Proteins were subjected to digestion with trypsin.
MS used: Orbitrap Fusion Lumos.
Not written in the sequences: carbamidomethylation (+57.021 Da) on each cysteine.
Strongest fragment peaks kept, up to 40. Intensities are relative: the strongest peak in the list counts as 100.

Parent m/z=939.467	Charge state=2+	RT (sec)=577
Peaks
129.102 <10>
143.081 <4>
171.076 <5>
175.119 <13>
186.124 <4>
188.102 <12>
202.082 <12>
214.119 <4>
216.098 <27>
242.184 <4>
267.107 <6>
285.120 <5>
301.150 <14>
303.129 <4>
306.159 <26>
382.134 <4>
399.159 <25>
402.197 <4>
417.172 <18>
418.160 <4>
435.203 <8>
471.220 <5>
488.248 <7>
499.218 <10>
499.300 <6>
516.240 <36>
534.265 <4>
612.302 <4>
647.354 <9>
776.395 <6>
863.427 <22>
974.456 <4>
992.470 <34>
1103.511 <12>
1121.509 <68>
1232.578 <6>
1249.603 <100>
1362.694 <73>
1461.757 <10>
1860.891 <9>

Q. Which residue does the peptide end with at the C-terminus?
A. The residue is arginine (R).

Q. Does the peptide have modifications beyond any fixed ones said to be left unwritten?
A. The answer is no.

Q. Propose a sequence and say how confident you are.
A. NTSNVIKEESELVEMR
Chance of being right: 99%

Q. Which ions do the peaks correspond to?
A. y1 175.12, internal-NV-CO 186.12, a2 188.10, internal-SN 202.08, internal-NV 214.12, b2 216.10, internal-IK 242.18, b3-H2O 285.12, internal-SNV 301.15, b3 303.13, y2 306.16, b4-H2O 399.16, internal-TSNV 402.20, b4 417.17, y3 435.20, a5 488.25, b5-NH3 499.22, b5 516.24, y4 534.27, b6-NH3 612.30, y5 647.35, y6 776.40, y7 863.43, y8-H2O 974.46, y8 992.47, y9-H2O 1103.51, y9 1121.51, y10-NH3 1232.58, y10 1249.60, y11 1362.69, y12 1461.76

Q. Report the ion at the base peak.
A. The signal at m/z 1249.603 corresponds to y10, namely the last 10 residues (KEESELVEMR), charge 1+.